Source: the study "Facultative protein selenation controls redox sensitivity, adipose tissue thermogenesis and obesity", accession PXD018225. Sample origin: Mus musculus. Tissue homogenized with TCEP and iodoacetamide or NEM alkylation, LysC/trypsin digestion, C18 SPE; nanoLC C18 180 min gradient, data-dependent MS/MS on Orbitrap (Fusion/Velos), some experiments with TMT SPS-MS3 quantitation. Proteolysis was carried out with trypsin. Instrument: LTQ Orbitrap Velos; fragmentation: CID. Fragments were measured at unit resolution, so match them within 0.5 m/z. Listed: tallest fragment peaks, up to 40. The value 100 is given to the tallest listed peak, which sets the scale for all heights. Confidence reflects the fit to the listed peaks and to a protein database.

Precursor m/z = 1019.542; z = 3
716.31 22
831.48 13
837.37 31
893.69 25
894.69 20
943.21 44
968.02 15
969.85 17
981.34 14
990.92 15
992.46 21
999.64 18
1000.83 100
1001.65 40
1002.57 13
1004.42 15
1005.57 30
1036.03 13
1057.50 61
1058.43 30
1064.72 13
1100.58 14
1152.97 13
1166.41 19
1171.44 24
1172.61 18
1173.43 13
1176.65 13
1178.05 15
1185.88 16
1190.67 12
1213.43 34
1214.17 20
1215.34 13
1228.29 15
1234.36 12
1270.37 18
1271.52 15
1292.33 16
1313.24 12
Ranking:
1. (tmt)-EDLIK(tmt)DLQMQLVDPEDIPAMER (0.90)
PTMs: a TMT 6/10/11-plex tag on the N-terminus and a TMT 6/10/11-plex tag on K5
Chemical formula: C127[13C]8H224N30[15N]2O43S2
Intensity explained: 42%
Taxon: Mus musculus
Precursor neutral mass: 3055.604 Da
Stretches of unproven order: E1-D2, L3-Q10, V12-D13, P14-E15, I17-R22
Fragment annotation: 716.31 [y6], 831.48 [y7], 837.37 [b10²⁺], 893.69 [b11²⁺], 943.21 [b12²⁺ or y16²⁺], 1000.83 [b13²⁺ or y17²⁺], 1057.50 [y9], 1058.43 [y9 13C], 1171.44 [b16²⁺], 1292.33 [y20²⁺]